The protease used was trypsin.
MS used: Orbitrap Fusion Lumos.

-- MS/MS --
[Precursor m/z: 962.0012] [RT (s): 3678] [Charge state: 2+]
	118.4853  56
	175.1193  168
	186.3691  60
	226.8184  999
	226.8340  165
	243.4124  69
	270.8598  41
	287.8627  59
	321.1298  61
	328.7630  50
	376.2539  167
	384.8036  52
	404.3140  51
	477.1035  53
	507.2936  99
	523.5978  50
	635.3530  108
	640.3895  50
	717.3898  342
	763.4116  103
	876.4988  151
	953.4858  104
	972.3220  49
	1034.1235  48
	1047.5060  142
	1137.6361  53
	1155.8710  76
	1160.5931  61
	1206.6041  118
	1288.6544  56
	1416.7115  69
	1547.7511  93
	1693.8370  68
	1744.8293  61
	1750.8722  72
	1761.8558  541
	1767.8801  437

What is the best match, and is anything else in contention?
(tmtpro)-AMQQLSQDNSIIDR [high, 99%]

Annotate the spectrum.
175.1193 -> y1 | 717.3898 -> y6 | 1047.5060 -> y9 | 1160.5931 -> y10 | 1288.6544 -> y11 | 1416.7115 -> y12 | 1547.7511 -> y13 | 376.2539 -> b1 | 507.2936 -> b2 | 635.3530 -> b3 | 763.4116 -> b4 | 876.4988 -> b5 | 1206.6041 -> b8 | 953.4858 -> precursor-NH3^2

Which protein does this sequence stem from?
Uncharacterized protein (Bd0401, Q6MQQ9), residues 502 to 515.

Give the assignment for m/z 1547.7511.
mz=1547.7511; ion=y13; description=the last 13 residues (MQQLSQDNSIIDR), charge 1+

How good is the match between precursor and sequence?
With a calculated m/z of 961.9999, the error comes to +1.4 ppm.